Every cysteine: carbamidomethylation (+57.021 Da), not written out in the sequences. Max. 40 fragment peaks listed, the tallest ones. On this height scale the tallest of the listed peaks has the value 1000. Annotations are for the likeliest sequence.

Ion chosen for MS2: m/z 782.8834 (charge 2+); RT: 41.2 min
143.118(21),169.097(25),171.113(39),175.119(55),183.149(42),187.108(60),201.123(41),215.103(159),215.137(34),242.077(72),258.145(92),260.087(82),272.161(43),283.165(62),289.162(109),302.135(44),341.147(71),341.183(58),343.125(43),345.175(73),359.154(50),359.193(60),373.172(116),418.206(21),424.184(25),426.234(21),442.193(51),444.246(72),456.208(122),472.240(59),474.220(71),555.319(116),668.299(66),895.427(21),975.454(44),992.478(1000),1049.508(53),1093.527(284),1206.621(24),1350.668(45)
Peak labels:
143.118	internal GL-CO
171.113	internal GL
175.119	y1
187.108	a2
215.103	b2
215.137	internal LT
242.077	internal DSG-H2O
258.145	internal SGL
260.087	internal DSG
272.161	internal GLT
289.162	y2
302.135	b3
341.147	b4-H2O
359.154	b4
359.193	internal SGLT
373.172	internal DSGL
418.206	y3
426.234	internal TPLN
444.246	a5
472.240	b5
668.299	y5
895.427	y7
975.454	y8-NH3
992.478	y8
1093.527	y9
1206.621	y10
1350.668	y12
Interpretation: VDSGLTPLNSYENR
How sure: 99%
Alternatives: -
Mods: none; Chemical formula: C66H105N19O25; Theoretical neutral mass: 1563.7529 Da; Precursor mass error: -0.4 ppm; Explained intensity: 78%; Protein match: Stress response kinase A (srkA, Q8X8H9); Protein positions: 27-40; Species: Escherichia coli; Observed mass: 1563.752 Da

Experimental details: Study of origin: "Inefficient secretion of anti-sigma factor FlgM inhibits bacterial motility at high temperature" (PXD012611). Organism(s): Escherichia coli. SLS lysis with heat and sonication, reduction, alkylation, trypsin digestion, C18 cleanup; pooled peptides split into 6 high-pH fractions for library; nanoLC C18 on Q Exactive Plus, DDA top10 for library, DIA 19 windows for samples. Recorded for this sample: run type: fraction series; material: cells; pool: peptides of all growth temperatures (37°C and 42°C); extract: high pH reversed-phase peptide fraction. Proteolytic enzyme: trypsin.